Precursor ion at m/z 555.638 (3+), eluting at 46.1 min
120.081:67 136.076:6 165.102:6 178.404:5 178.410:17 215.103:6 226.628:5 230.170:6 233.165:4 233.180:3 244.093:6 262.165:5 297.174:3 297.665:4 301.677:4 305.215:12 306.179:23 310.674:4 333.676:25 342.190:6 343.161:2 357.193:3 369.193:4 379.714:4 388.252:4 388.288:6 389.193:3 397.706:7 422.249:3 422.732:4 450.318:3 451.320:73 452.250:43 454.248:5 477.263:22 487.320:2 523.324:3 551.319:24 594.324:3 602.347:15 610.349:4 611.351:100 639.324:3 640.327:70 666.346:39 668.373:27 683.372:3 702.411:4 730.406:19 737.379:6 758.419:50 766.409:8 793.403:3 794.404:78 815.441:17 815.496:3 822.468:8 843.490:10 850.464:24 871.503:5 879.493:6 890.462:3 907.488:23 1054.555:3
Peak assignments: 120.081 imm F | 215.103 internal-VD | 244.093 internal-DQ | 297.665 y2-NH3++ | 305.215 tag ion | 306.179 y2++ | 343.161 internal-VDQ | 379.714 y3++ | 451.320 y1 | 452.250 b1 | 487.320 b2-CH4SO | 523.324 a2 | 551.319 b2 | 594.324 y2-NH3 | 602.347 b3-CH4SO | 611.351 y2 | 666.346 b3 | 730.406 b4-CH4SO | 758.419 y3 | 766.409 a4 | 794.404 b4 | 843.490 b5-CH4SO | 871.503 y4 | 879.493 a5 | 890.462 b5-NH3 | 907.488 b5 | 1054.555 b6
Candidates:
1. (tmtpro)-M(ox)VDQLFC(cam)K(tmtpro), 99%
Mods: a TMTpro tag on the N-terminus, oxidation on M1, carbamidomethylation on C7 and a TMTpro tag on K8
Formula: C61[13C]14H123N13[15N]4O20S2
Monoisotopic mass: 1663.8923 Da
Bonds covered: 7 of 7
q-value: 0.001
Protein match: General transcription factor II-I (GTF2I, P78347)
Residues: 469-476
Protein's organism: Homo sapiens
Precursor neutral mass: 1663.892 Da
Order taken from the database: none

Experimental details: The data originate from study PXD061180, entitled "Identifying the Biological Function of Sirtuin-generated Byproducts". The sample analysed here came from Homo sapiens. Conditions of this sample: strain: HCT116; material: cell lysate; extract: soluble fraction after 48-58 °C heat gradient; multiplexed treatments: water control, O-acetyl-ADP-ribose, ADP-ribose, nicotinamide, NAD, AMP (1 mM each). Protein cleavage by trypsin. Mass spectrometer: Orbitrap Fusion Lumos. Fragmentation method: HCD.